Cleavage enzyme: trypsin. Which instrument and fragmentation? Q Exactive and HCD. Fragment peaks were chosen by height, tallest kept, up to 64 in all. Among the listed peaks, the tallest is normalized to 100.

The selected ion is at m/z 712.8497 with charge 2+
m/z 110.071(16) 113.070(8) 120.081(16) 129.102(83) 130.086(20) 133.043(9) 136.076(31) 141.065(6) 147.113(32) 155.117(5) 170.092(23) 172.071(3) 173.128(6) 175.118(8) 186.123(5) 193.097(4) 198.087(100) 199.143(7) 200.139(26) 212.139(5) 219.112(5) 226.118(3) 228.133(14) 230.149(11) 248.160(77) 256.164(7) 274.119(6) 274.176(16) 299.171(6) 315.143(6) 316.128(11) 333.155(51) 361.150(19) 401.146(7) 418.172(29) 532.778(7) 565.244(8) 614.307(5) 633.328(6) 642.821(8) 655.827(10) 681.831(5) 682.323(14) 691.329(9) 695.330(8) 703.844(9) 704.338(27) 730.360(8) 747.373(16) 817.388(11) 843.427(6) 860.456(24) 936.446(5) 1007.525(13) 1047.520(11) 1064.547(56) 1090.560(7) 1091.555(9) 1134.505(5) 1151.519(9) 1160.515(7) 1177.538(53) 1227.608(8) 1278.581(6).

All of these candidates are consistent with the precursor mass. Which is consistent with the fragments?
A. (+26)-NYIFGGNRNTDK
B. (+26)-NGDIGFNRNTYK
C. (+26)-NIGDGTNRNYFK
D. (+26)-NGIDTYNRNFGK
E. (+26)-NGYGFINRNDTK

E ((+26)-NGYGFINRNDTK).

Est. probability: 0.85
Fragment ions: a1 (113.07) | Imm-F (120.08) | y1-H2O (129.10) | y1-NH3 (130.09) | Imm-Y (136.08) | b1 (141.07) | y1 (147.11) | a2 (170.09) | b2 (198.09) | int. IN-CO (200.14) | int. IN (228.13) | y2-H2O (230.15) | y2 (248.16) | a3 (333.16) | b3 (361.15) | b4-NH3 (401.15) | b4 (418.17) | y9++ (532.78) | b5 (565.24) | y10++ (614.31) | y5 (633.33) | y11++ (642.82) | p-H2O++ (703.84) | p-NH3++ (704.34) | y6 (747.37) | y7-NH3 (843.43) | y7 (860.46) | y8 (1007.53) | y9-NH3 (1047.52) | y9 (1064.55) | b10-NH3 (1160.52) | b10 (1177.54) | y10 (1227.61) | b11 (1278.58)